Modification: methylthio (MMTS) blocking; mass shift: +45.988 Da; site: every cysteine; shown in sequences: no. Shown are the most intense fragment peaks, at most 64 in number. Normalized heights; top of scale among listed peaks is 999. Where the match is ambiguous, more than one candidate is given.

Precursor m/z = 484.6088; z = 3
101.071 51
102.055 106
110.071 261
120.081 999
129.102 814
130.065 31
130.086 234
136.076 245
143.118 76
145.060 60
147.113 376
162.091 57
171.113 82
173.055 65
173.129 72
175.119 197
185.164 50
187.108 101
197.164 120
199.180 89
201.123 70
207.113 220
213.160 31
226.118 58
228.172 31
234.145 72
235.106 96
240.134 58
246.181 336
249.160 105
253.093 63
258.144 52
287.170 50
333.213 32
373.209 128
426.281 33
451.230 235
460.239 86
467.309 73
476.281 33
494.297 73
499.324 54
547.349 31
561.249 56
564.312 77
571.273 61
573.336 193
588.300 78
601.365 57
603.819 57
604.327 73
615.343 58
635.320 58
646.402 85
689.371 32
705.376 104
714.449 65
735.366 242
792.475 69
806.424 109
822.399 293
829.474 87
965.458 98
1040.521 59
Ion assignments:
| m/z | ion |
|---|---|
| 147.113 | y1 +K |
| 246.181 | y2 +V |
| 604.327 | y5 +DKD |
| 705.376 | y6 +T |
| 806.424 | y7 +T |
| 1040.521 | y9 +SF |
| 499.324 | b5 |
| 603.819 | b11^2+ |
| 129.102 | y1-H2O |
| 130.086 | y1-NH3 |
| 228.172 | y2-H2O |
| 240.134 | GLS-H2O internal |
| 258.144 | GLS internal |
| 120.081 | Imm-F |
Candidates, best first: {"KIGLSFTTDKDVK": 0.99}
Mods: none; Elemental formula: C65H110N16O21; Calculated mass: 1450.8031 Da; Error: +1.0 ppm; From protein: Dolichyl-diphosphooligosaccharide--protein glycosyltransferase subunit WBP1 (WBP1, P33767); Measured neutral mass: 1450.805 Da; Order not shown by the fragments: K1-L4, D9-D11
Probable co-eluting peptide: FSFQSPEK (2+, m/z 485.24): b2 235.106, y3 373.209, y4 460.239, y5 588.300, y6 735.366, y7 822.399

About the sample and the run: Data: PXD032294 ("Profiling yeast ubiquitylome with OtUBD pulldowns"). Sample source (organism): Saccharomyces cerevisiae. The sample: material: whole cell lysate, affinity pulldown eluate; medium: YPD; time: mid-exponential phase. The digest was prepared with trypsin. MS instrument: Q Exactive.